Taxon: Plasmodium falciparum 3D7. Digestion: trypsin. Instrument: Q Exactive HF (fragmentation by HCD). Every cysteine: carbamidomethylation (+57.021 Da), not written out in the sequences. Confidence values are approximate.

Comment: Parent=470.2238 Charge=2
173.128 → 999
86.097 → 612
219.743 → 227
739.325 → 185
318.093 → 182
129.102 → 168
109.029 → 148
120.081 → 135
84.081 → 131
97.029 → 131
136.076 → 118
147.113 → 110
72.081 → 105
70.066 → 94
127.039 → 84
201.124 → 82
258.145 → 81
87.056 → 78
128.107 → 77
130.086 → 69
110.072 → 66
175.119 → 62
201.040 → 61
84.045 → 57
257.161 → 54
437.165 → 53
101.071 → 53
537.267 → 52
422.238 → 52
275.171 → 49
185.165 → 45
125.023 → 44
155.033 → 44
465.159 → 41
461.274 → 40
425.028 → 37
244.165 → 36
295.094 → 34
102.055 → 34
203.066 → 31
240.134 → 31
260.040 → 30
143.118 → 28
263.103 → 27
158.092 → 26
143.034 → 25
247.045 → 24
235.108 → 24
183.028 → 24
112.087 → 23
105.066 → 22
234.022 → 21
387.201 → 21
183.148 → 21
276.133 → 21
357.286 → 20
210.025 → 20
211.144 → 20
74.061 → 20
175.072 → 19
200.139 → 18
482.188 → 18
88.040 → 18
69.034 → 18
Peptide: SISDDFQK
Est. probability: 0.99
Close rivals: nothing close
Monoisotopic mass: 938.4345 Da | Backbone bonds with an ion: 5 of 7
Explained peaks: 147.113 y1; 275.171 y2; 422.238 y3; 537.267 y4; 739.325 y6; 201.124 b2; 129.102 y1-H2O; 130.086 y1-NH3; 257.161 y2-H2O; 258.145 y2-NH3; 173.128 a2; 175.072 internal-SD-CO; 203.066 internal-SD; 235.108 internal-DF-CO; 263.103 internal-DF; 276.133 internal-FQ; 318.093 internal-SDD; 465.159 internal-SDDF; 84.045 Q-NH3 immonium; 84.081 K-NH3 immonium; 86.097 L/I immonium; 88.040 D immonium; 101.071 Q immonium; 120.081 F immonium